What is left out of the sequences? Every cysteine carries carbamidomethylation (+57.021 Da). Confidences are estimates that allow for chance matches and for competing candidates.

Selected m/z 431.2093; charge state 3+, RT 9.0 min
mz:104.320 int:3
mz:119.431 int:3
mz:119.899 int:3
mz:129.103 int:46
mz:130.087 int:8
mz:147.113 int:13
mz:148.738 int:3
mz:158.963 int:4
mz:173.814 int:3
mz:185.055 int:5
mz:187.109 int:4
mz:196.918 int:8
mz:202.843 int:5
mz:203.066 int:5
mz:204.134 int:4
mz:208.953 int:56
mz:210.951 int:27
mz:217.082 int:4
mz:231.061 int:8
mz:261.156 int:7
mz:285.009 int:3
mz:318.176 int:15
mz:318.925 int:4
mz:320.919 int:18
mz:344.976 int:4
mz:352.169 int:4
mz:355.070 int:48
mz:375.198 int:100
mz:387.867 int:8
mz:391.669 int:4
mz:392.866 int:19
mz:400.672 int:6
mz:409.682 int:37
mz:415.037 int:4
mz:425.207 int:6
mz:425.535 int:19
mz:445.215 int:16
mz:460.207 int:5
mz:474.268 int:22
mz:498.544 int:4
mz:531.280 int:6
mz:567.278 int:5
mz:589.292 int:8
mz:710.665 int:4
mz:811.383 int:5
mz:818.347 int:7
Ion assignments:
y1+ +K 147.113
y2+ +G 204.134
y3+ +G 261.156
y4+ +G 318.176
y5+ +G 375.198
y6+ +V 474.268
y7+ +D 589.292
y11++ 531.280
y12+++ +D 392.866
b2+ +DD 231.061
b6++ 352.169
b7+ +D 818.347
b7++ 409.682
y1-H2O+ 129.103
y1-NH3+ 130.087
y2-NH3+ 187.109
b7-H2O++ 400.672
a2+ 203.066
parent-H2O+++ 425.207
parent-NH3+++ 425.535
internal DT 217.082
internal KDTD 460.207
Assignment: DDKKDTDVGGGGK (0.99)
Modified residues: none | Chemical formula: C51H86N16O23 | Calculated mass: 1290.6052 Da | Precursor mass error: +0.7 ppm | Bond coverage: 9 of 12 | Protein: Zinc finger protein 503 (ZNF503, Q96F45) | Protein positions: 253-265 | Organism: Homo sapiens | Order not shown by the fragments: K3-T6

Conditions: The sample was taken from Homo sapiens. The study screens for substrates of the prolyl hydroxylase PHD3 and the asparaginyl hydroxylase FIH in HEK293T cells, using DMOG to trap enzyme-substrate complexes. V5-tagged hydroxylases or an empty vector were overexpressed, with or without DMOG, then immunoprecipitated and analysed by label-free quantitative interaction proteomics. Experimental condition: strain: HEK293T; medium: DMEM with 10% fetal calf serum and 2 mM glutamine; method: Q Exactive, HCD, label-free. Proteolytic enzyme: trypsin. Frag. method: HCD.